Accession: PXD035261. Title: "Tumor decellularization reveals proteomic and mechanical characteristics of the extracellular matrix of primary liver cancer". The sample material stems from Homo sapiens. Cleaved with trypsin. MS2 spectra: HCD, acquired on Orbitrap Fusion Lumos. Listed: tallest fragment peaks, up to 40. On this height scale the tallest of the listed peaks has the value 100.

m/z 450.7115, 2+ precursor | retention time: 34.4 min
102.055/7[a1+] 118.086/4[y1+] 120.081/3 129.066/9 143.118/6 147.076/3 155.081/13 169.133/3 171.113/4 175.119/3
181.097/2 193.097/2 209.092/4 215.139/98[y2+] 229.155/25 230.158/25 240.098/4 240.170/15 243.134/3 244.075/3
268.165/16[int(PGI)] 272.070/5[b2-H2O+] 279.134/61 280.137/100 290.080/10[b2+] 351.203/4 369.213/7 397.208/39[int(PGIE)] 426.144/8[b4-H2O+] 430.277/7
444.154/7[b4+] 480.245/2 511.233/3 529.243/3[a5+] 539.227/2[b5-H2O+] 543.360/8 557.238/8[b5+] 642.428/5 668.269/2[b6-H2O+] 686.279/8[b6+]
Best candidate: EC[Carbamidomethyl]PGIEPV 0.99
Modified residues: carbamidomethylation on C2 | Formula: C38H61N9O14S | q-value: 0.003 | From protein: L-xylulose reductase (DCXR, Q7Z4W1) | Taxon: Homo sapiens